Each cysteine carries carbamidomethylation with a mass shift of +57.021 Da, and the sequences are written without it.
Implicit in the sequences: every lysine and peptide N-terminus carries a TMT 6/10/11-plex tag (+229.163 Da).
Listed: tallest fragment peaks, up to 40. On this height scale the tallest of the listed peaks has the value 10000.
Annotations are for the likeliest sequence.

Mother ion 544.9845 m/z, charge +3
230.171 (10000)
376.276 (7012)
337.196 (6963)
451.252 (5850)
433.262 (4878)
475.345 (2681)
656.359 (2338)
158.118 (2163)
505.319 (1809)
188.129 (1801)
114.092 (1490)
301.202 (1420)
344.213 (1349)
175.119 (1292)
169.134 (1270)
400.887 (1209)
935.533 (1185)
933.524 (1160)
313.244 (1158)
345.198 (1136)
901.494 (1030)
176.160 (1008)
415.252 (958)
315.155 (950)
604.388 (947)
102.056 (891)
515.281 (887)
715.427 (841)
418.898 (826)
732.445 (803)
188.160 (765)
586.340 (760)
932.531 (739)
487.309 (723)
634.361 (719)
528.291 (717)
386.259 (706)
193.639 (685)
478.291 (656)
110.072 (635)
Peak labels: 102.06 Imm-E, 193.64 b1++, 230.17 cleaved tag, 337.20 b4++, 376.28 y1, 451.25 b6++, 475.35 y2, 515.28 b7++, 604.39 y3, 656.36 b4-NH3, 715.43 y4-NH3, 732.45 y4, 901.49 b6
Likeliest peptide: RATDLDQEVK - very strong
Mods: only the fixed ones
Formula: C64[13C]8H123N17[15N]2O23
Calculated monoisotopic mass: 1631.9248 Da
Backbone bonds with an ion: 6 of 9
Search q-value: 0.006
Organism: Mus musculus

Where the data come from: The sample derives from Mus musculus. Recorded for this sample: strain: C57BL/6 background; material: tibialis anterior muscle; health: mixed: healthy and Duchenne muscular dystrophy models; time: 80 weeks of age; multiplexed genotypes: wild type, mdx, mdx52 (3 mice each); fraction: IEF fraction 57. Proteins were proteolysed with trypsin. Spectra from Q Exactive, fragmentation method HCD.